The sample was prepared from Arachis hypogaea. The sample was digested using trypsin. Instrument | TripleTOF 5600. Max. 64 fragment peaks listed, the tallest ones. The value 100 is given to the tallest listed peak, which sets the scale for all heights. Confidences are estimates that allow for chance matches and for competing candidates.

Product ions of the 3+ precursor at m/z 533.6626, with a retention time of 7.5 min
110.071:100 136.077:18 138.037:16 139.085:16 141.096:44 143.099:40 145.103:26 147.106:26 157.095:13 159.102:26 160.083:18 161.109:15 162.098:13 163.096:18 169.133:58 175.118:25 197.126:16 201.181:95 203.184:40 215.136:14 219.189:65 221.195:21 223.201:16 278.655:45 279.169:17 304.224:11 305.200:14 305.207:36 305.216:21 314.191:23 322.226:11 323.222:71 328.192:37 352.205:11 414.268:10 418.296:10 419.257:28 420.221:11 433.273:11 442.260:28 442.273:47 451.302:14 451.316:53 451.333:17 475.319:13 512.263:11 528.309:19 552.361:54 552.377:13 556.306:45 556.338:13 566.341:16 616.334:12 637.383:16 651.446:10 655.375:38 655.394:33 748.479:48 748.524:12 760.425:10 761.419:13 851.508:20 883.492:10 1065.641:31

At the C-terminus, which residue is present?
The residue is lysine (K).

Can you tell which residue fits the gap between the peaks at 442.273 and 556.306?
It works out to 114.033, which fits asparagine (N) (residue mass 114.043).

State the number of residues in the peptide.
Number of residues: 9.

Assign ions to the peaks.
- 110.071: imm(H)
- 278.655: b2^2
- 328.192: b3^2
- 414.268: a1
- 442.273: b1
- 451.316: y1
- 528.309: a2
- 552.361: y2
- 556.306: b2
- 637.383: b3-H2O
- 651.446: y3
- 655.375: b3
- 748.479: y4
- 851.508: b5

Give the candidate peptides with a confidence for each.
(+304.21)-HNVPVPVTK(+304.21) (confidence 0.99)

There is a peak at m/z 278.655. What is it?
The peak at m/z 278.655 comes from b2^2, that is, the first 2 residues (HN), charge 2+.